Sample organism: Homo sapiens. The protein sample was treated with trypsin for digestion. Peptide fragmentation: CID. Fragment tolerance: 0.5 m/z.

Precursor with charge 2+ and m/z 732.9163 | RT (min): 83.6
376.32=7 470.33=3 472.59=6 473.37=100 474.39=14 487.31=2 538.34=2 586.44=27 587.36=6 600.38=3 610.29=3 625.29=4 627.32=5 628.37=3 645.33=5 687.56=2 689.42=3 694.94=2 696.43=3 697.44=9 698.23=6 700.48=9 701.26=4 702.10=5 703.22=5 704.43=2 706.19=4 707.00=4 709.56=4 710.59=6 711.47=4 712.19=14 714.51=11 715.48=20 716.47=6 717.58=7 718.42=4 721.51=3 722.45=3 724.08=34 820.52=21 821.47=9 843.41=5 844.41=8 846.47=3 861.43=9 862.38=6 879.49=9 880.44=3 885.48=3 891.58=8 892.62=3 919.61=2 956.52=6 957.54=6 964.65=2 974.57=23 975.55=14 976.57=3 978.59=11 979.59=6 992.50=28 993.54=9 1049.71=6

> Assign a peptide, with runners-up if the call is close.
QSSLASASFLPK[TMT6plex]
Estimated confidence: 0.99
Also possible: none found

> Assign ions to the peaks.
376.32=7 [y1] 470.33=3 [b5-17] 472.59=6 [?] 473.37=100 [y2] 474.39=14 [y2+i] 487.31=2 [b5] 538.34=2 [?] 586.44=27 [y3] 587.36=6 [y3+i] 600.38=3 [?] 610.29=3 [?] 625.29=4 [?] 627.32=5 [b7-18] 628.37=3 [?] 645.33=5 [b7] 687.56=2 [?] 689.42=3 [?] 694.94=2 [?] 696.43=3 [?] 697.44=9 [?] 698.23=6 [?] 700.48=9 [?] 701.26=4 [?] 702.10=5 [?] 703.22=5 [?] 704.43=2 [?] 706.19=4 [?] 707.00=4 [?] 709.56=4 [?] 710.59=6 [?] 711.47=4 [?] 712.19=14 [?] 714.51=11 [?] 715.48=20 [y4-18] 716.47=6 [?] 717.58=7 [?] 718.42=4 [?] 721.51=3 [?] 722.45=3 [?] 724.08=34 [precursor-18^2] 820.52=21 [y5] 821.47=9 [y5+i] 843.41=5 [?] 844.41=8 [?] 846.47=3 [?] 861.43=9 [b9-18] 862.38=6 [?] 879.49=9 [b9] 880.44=3 [b9+i] 885.48=3 [?] 891.58=8 [y6] 892.62=3 [y6+i] 919.61=2 [?] 956.52=6 [?] 957.54=6 [?] 964.65=2 [?] 974.57=23 [b10-18] 975.55=14 [?] 976.57=3 [?] 978.59=11 [y7] 979.59=6 [y7+i] 992.50=28 [b10] 993.54=9 [b10+i] 1049.71=6 [y8]

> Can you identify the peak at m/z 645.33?
You are looking at b7 at m/z 645.33, which corresponds to the first 7 residues (QSSLASA), charge 1+.

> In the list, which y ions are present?
y1, y2, y3, y5, y6, y7 and y8.

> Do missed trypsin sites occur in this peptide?
No, none.

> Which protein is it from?
WD repeat domain phosphoinositide-interacting protein 3 (WDR45B, Q5MNZ6), residues 267 to 278.